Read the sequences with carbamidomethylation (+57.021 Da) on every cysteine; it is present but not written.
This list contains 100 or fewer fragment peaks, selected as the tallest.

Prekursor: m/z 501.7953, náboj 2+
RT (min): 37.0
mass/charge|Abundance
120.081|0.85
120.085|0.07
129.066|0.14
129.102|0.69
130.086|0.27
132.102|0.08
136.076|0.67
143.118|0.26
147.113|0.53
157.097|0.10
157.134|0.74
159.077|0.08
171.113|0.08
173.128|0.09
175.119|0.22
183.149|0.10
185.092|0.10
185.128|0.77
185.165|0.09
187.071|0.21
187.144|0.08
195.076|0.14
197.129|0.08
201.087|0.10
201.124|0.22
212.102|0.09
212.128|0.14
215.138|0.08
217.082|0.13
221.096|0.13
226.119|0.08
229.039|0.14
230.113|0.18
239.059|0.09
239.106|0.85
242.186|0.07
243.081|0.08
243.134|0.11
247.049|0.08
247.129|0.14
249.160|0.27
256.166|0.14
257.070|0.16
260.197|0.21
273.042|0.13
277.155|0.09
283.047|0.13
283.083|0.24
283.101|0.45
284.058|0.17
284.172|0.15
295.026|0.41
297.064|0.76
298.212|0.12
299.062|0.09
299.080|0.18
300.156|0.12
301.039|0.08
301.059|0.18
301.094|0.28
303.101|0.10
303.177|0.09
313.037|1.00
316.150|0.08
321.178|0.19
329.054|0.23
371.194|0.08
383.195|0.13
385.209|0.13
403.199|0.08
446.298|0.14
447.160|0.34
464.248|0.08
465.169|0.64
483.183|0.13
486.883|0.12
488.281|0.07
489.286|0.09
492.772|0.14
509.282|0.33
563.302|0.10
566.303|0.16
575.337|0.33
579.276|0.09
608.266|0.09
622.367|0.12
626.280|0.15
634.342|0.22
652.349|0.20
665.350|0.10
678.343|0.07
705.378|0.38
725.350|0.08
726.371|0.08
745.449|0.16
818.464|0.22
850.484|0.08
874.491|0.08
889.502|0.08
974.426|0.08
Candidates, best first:
1. LALAAEISSK (confident, 99%)
Modified residues: none; Formula: C44H79N11O15; Error: +0.3 ppm; Share of listed intensity explained: 21%; Bond coverage: 7 of 9; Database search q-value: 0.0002; Termini: one end was not made by the enzyme; Order not fixed by the main ion series: E6-I7
Explained peaks: 147.113 [y1], 321.178 [y3], 563.302 [y5], 634.342 [y6], 705.378 [y7], 818.464 [y8], 889.502 [y9], 185.128 [b2], 298.212 [b3], 129.102 [y1-H2O], 130.086 [y1-NH3], 157.134 [a2]

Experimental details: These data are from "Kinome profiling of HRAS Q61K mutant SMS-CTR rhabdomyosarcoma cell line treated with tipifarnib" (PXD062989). Species: Homo sapiens. Recorded for this sample: strain: SMS-CTR; material: rhabdomyosarcoma cell line; genotype: HRAS Q61K mutant; extract: multiplexed kinase inhibitor bead enrichment. Peptides were produced with trypsin as the protease. The mass spectrometer used was Q Exactive HF, with HCD as the fragmentation method.